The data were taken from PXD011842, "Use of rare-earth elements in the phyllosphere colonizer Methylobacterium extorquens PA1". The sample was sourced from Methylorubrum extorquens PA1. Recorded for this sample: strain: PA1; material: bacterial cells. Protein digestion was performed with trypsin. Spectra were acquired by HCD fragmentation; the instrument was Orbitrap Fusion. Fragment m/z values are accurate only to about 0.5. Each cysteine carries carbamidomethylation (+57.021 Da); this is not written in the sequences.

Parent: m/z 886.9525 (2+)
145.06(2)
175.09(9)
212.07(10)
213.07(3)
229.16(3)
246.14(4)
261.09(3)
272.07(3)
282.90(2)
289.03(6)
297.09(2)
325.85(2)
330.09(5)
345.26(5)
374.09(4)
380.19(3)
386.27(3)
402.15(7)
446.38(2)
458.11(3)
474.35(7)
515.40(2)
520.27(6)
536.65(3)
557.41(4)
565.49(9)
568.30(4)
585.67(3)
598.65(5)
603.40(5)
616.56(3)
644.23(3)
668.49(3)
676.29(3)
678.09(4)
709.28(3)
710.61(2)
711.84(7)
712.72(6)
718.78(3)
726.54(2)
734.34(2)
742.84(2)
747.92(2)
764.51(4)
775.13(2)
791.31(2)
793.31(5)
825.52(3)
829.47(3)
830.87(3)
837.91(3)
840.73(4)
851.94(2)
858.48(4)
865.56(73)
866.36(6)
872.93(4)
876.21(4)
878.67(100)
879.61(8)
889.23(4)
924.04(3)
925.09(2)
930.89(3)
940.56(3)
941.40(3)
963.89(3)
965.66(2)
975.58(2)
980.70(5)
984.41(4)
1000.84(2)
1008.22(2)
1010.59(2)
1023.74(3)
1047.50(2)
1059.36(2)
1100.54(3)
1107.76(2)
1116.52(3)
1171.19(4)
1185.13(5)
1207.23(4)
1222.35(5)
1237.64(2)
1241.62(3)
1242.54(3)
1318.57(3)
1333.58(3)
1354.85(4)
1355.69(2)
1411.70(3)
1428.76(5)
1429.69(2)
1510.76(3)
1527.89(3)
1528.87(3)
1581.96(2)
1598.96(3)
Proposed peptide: [+43.0058]-MNIIEQLEREEVAR
Confidence: 0.90
Modified residues: carbamylation on the N-terminus; Monoisotopic mass: 1771.8887 Da; Mass error: +1.0 ppm; Matched intensity: 18%; Protein: Large ribosomal subunit protein bL19 (rplS, A9W963); Species: Methylorubrum extorquens; Measured neutral mass: 1771.890 Da; Stretches of unproven order: M1-N2, Q6-R9, A13-R14
Annotated peaks: 246.14: y2 +AR | 345.26: y3 +V | 474.35: y4 +E | 603.40: y5 +E | 565.49: y9²⁺ | 289.03: b2 +[+43.0058]-MN | 402.15: b3 +I | 515.40: b4 +I | 644.23: b5 +E | 1428.76: b11 | 1527.89: b12 +V | 229.16: y2-NH3 | 1241.62: y10-NH3 | 272.07: b2-NH3 | 1411.70: b11-NH3 | 1510.76: b12-NH3 | 261.09: a2 | 175.09: b1 or y1 | 1242.54: y10-NH3 13C | 1429.69: b11 13C | 1528.87: b12 13C